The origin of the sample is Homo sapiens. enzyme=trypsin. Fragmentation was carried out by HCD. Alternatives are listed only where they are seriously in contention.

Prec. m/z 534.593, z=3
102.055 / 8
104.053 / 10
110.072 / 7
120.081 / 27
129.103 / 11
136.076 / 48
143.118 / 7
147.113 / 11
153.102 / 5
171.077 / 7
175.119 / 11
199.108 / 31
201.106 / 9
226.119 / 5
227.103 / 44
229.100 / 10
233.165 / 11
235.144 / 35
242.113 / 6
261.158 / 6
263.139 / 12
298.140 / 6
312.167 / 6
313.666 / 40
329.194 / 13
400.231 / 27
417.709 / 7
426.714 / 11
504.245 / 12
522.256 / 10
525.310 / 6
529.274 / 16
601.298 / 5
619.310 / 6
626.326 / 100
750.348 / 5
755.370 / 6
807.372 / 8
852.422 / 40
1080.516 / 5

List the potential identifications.
1. YVTSAPMPEPQ[+0.9840]APGR (0.99)

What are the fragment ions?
{"E immonium": 102.06, "M immonium": 104.05, "Y immonium": 136.08, "y1": 175.12, "int(PE-CO)": 199.11, "int(PM-CO)": 201.11, "int(APG)": 226.12, "int(PE)": 227.10, "int(PM)": 229.10, "a2": 235.14, "b2": 263.14, "int(PQ[+0.9840]A)": 298.14, "y3-NH3": 312.17, "y6++": 313.67, "y3": 329.19, "y4": 400.23, "y8-H2O++": 417.71, "y8++": 426.71, "b5-H2O": 504.25, "b5": 522.26, "y5": 529.27, "b6-H2O": 601.30, "b6": 619.31, "y6": 626.33, "b7": 750.35, "y7": 755.37, "y8": 852.42, "y10": 1080.52}

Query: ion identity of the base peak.
Assignment for m/z 626.326: y6, i.e. the last 6 residues (PQAPGR), charge 1+.

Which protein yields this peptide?
Immunoglobulin heavy constant mu (IGHM, P01871), residues 377 to 391 (other genes whose proteins hold it: 1).

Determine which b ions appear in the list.
b2, b5, b6 and b7.